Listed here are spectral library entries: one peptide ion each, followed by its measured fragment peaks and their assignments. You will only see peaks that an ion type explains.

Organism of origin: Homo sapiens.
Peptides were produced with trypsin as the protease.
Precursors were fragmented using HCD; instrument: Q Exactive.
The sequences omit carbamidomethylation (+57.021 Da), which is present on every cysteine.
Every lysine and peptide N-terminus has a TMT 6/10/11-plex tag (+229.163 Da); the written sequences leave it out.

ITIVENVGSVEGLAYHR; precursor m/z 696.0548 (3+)
<peaks>
    102.0554, 2882 "E immonium"
    110.0717, 7007 "H immonium"
    112.0873, 743 "R-NH3 immonium"
    136.0759, 2273 "Y immonium"
    158.0926, 1402 "y1-NH3"
    175.1193, 5398 "y1"
    186.1242, 844 "NV-CO internal"
    201.1236, 1230 "VE-CO internal"
    214.1192, 688 "NV internal"
    226.0826, 1766 "EN-H2O internal"
    229.1184, 1333 "VE internal"
    230.1705, 8008 "intact tag"
    244.0931, 1429 "EN internal"
    295.1518, 1410 "y2-NH3"
    312.1819, 720 "y2"
    315.2599, 1719 "a1"
    343.2545, 3681 "b1"
    426.2924, 623 "b2-H2O"
    444.3027, 5225 "b2"
    458.2158, 673 "y3-NH3"
    475.2418, 1505 "y3"
    529.3901, 1204 "a3"
    539.3817, 973 "b3-H2O"
    546.2799, 2712 "y4"
    557.3871, 9999 "b3"
    656.4552, 9506 "b4"
    716.3846, 6912 "y6"
    785.4986, 9192 "b5"
    827.4191, 1114 "y7-H2O"
    828.4052, 835 "y7-NH3"
    845.4268, 5985 "y7"
    871.5524, 902 "a6"
    899.5417, 8264 "b6"
    944.4966, 1870 "y8"
    998.6080, 813 "b7"
    1031.5288, 2003 "y9"
    1070.5325, 992 "y10-H2O"
    1088.5511, 6713 "y10"
    1124.6581, 861 "b9-H2O"
    1125.6471, 903 "b9-NH3"
</peaks>
Estimated probability: 99%